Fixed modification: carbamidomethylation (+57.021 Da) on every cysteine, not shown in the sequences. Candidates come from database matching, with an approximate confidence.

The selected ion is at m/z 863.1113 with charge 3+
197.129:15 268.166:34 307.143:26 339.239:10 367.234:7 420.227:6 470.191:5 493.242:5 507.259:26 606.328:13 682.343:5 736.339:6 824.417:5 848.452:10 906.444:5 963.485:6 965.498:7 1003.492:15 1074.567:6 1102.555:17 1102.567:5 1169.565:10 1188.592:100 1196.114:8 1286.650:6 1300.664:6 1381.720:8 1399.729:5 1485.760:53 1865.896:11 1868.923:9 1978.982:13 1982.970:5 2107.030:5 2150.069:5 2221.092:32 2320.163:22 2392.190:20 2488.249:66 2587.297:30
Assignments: 307.143 [y2+], 420.227 [y3+], 507.259 [y4+], 606.328 [y5+], 848.452 [y7+], 963.485 [y8+], 1188.592 [y10+], 1485.760 [y13+], 1865.896 [y16+], 1978.982 [y17+], 2107.030 [y18+], 2221.092 [y19+], 2320.163 [y20+], 1196.114 [y21++], 2488.249 [y22+], 197.129 [b2+], 268.166 [b3+], 367.234 [b4+], 965.498 [b9+], 1102.567 [b10+], 1286.650 [b12+], 1399.729 [b13+], 1868.923 [b17+], 1381.720 [b13-H2O+], 2150.069 [b20-H2O+], 339.239 [a4+], 1074.567 [a10+], 470.191 [PQDE internal], 682.343 [PQDEIV internal]
Sequence: VPAVNQIENHPSLPQDEIVSLCK [secure]
Error: +0.3 ppm; Intensity explained: 81%; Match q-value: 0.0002; Protein match: NADP-dependent oxidoreductase domain-containing protein (BJF96_g9469, A0A2J8DSQ4); Order not shown by the fragments: E8-N9, P11-S12, P14-Q15, C22-K23

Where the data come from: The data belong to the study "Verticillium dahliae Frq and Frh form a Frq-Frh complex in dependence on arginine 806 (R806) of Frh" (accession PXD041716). The biological material was derived from Verticillium dahliae JR2. The sample: strain: JR2; material: mycelium; medium: simulated xylem medium; time: 2 days; extract: GFP pull-down eluate. Proteolysis was carried out with trypsin. Run on Q Exactive HF. Fragments with a clear isotope pattern were recalculated as singly charged ions.